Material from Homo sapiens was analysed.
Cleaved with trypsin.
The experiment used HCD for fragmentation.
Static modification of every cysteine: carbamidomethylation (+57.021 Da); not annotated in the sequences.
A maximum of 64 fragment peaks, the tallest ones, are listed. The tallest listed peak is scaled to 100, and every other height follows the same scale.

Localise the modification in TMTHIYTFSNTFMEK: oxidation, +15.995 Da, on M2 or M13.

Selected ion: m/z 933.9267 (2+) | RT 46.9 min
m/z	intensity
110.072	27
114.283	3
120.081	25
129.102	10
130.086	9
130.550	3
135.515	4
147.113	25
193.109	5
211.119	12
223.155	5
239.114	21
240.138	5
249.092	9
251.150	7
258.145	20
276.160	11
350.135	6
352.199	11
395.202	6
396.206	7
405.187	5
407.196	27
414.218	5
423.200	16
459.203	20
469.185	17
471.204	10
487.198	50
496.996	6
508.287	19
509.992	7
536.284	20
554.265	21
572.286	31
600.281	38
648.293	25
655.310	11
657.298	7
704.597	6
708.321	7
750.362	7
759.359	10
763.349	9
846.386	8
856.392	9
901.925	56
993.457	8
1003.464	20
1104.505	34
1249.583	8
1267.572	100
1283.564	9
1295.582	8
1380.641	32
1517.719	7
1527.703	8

b(4) at 487.198, b(5) at 600.281 and y(10) at 1267.572 will fit M2 but will not fit M13. So it is M2: TM[Oxidation]THIYTFSNTFMEK.

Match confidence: 99%
Identified fragments: 147.11 -> y(1), 276.16 -> y(2), 407.20 -> y(3), 554.27 -> y(4), 655.31 -> y(5), 856.39 -> y(7), 1003.46 -> y(8), 1104.51 -> y(9), 1267.57 -> y(10), 1380.64 -> y(11), 1517.72 -> y(12), 759.36 -> y(12)²⁺, 249.09 -> b(2), 350.14 -> b(3), 487.20 -> b(4), 600.28 -> b(5), 763.35 -> b(6), 657.30 -> b(11)²⁺, 129.10 -> y(1)-H2O, 130.09 -> y(1)-NH3, 258.15 -> y(2)-H2O, 750.36 -> y(12)-H2O²⁺, 423.20 -> b(4)-CH4SO, 469.19 -> b(4)-H2O, 536.28 -> b(5)-CH4SO, 846.39 -> b(7)-H2O, 993.46 -> b(8)-H2O, 1249.58 -> b(11)-CH4SO, 1295.58 -> b(11)-H2O, 648.29 -> b(11)-H2O²⁺, 1527.70 -> b(13)-CH4SO, 459.20 -> a(4), 572.29 -> a(5), 901.93 -> precursor-CH4SO²⁺, 211.12 -> internal-TH-CO, 223.16 -> internal-HI-CO, 239.11 -> internal-TH, 251.15 -> internal-HI, 352.20 -> internal-THI, 414.22 -> internal-HIY, 110.07 -> imm H, 120.08 -> imm F